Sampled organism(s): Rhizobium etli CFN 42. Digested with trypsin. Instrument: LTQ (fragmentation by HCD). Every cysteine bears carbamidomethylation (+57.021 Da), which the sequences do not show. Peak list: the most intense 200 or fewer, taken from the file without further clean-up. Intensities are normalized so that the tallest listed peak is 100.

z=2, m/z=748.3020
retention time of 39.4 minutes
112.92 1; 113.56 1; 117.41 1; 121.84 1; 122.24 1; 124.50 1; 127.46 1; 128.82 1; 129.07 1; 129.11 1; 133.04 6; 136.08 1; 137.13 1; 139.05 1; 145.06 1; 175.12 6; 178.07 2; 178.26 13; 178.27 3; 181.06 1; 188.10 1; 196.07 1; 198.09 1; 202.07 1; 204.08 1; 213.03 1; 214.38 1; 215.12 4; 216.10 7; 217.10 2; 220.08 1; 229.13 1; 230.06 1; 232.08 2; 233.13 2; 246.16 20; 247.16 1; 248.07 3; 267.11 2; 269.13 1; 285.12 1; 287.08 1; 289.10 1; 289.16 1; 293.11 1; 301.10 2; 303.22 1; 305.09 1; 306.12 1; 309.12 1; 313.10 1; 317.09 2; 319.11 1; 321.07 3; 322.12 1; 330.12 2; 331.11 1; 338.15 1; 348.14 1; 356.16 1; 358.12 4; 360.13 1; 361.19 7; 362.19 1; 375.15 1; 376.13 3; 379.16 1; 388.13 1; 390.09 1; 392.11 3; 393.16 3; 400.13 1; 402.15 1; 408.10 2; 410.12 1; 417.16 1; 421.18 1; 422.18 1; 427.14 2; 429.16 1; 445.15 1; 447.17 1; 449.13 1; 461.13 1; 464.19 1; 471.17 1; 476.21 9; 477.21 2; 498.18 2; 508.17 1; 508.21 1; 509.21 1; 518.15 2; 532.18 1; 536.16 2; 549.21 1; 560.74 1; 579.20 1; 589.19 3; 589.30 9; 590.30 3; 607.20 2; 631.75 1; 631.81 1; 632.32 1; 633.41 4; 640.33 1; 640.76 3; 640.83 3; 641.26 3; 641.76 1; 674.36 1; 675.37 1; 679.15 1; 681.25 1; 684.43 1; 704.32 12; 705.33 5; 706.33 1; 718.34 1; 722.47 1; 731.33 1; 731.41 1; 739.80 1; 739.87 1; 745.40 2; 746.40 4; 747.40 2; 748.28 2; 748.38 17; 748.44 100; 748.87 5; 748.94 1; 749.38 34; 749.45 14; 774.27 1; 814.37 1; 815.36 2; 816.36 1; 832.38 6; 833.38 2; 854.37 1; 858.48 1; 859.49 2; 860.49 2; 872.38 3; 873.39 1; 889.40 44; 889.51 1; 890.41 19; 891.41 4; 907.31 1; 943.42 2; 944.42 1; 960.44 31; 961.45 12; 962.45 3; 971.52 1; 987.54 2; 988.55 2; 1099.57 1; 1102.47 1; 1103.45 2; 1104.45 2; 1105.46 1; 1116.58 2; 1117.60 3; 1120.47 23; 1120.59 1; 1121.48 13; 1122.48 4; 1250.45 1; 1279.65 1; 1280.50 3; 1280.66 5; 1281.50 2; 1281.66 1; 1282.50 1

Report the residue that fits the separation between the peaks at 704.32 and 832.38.
The difference is 128.06, which corresponds to glutamine (Q), residue mass 128.06.

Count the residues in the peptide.
The peptide is 14 residues long.

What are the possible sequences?
  AGSCCAGQDIDDAR [almost certain]

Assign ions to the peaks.
- 175.12: y1
- 246.16: y2
- 361.19: y3
- 476.21: y4
- 589.30: y5
- 704.32: y6
- 832.38: y7
- 889.40: y8
- 960.44: y9
- 1120.47: y10
- 560.74: y10^2
- 1280.50: y11
- 129.07: b2
- 216.10: b3
- 376.13: b4
- 536.16: b5
- 607.20: b6
- 907.31: b9
- 1250.45: b12
- 229.13: y2-17
- 814.37: y7-18
- 815.36: y7-17
- 872.38: y8-17
- 943.42: y9-17
- 1102.47: y10-18
- 1103.45: y10-17
- 631.75: y11-18^2
- 198.09: b3-18
- 358.12: b4-18
- 518.15: b5-18
- 589.19: b6-18
- 774.27: b8-18
- 188.10: a3
- 348.14: a4
- 508.17: a5
- 579.20: a6
- 145.06: int GS
- 204.08: int CA-28
- 220.08: int SC-28
- 230.06: int SC-18
- 232.08: int CA
- 248.07: int SC
- 287.08: int GSC-18
- 289.10: int CAG
- 305.09: int GSC
- 321.07: int CC
- 390.09: int SCC-18
- 392.11: int CCA
- 408.10: int SCC
- 417.16: int CAGQ
- 449.13: int CCAG
- 133.04: Imm-C(cam)
- 217.10: b3 iso1
- 247.16: y2 iso1
- 362.19: y3 iso1
- 477.21: y4 iso1
- 590.30: y5 iso1
- 705.33: y6 iso1
- 706.33: y6 iso2
- 816.36: y7-17 iso1
- 833.38: y7 iso1
- 873.39: y8-17 iso1
- 890.41: y8 iso1
- 891.41: y8 iso2
- 944.42: y9-17 iso1
- 961.45: y9 iso1
- 962.45: y9 iso2
- 1104.45: y10-17 iso1
- 1105.46: y10-17 iso2
- 1121.48: y10 iso1
- 1122.48: y10 iso2
- 1281.50: y11 iso1
- 1282.50: y11 iso2
Probably co-isolated: SQYEQLAEQNRK (2+, m/z 747.37): y2 303.22, b3 379.16, b4 508.21, y5 674.36, y6 745.40, y7 858.48